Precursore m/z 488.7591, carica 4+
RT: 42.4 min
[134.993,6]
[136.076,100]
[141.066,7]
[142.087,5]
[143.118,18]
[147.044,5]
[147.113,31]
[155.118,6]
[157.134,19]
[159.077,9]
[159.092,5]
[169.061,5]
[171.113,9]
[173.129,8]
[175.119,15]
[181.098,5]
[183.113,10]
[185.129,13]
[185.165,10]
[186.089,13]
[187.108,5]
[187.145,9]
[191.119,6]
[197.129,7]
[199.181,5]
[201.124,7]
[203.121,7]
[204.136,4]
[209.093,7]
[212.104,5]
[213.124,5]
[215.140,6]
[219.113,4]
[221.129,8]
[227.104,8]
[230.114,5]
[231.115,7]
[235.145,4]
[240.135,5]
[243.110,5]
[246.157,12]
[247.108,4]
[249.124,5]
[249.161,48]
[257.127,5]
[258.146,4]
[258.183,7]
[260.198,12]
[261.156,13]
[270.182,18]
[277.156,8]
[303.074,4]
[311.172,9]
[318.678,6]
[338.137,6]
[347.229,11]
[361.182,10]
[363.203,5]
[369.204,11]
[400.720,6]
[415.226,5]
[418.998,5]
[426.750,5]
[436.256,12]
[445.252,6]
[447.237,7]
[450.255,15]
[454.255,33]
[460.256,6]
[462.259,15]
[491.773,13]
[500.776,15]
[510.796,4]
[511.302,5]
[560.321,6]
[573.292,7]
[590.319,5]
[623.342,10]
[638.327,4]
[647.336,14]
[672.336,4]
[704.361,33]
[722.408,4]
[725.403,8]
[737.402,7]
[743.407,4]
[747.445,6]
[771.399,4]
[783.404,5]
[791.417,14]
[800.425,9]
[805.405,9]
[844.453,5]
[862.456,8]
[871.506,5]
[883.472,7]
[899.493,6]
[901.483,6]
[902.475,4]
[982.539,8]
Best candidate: KLRDETGVTFTGGQDSLK (high)
Modified residues: none; Backbone bonds with an ion: 12 of 17; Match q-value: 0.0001; Organism: Kuenenia stuttgartiensis; Residues whose order the peaks leave open: K1-T6
Peak labels: y1 = 147.113; TGV-H2O internal = 240.135; GGQ internal = 243.110; TGV internal = 258.146; y2 = 260.198; y3 = 347.229; b6-H2O²⁺ = 363.203; b7²⁺ = 400.720; b8²⁺ = 450.255; y4 = 462.259; b9-H2O²⁺ = 491.773; b9²⁺ = 500.776; y5-NH3 = 573.292; y5 = 590.319; y6 = 647.336; y7 = 704.361; b6-H2O = 725.403; b6 = 743.407; b7-NH3 = 783.404; b7 = 800.425; y8 = 805.405; a8 = 871.506; b8 = 899.493; b9-H2O = 982.539

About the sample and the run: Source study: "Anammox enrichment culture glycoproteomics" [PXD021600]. Species listed for the study: Candidatus Kuenenia stuttgartensis and Candidatus Brocadia sapporoensis. Experimental condition: material: enrichment culture biomass. The peptides result from digestion with trypsin. Spectra were acquired by HCD fragmentation; the instrument was Q Exactive.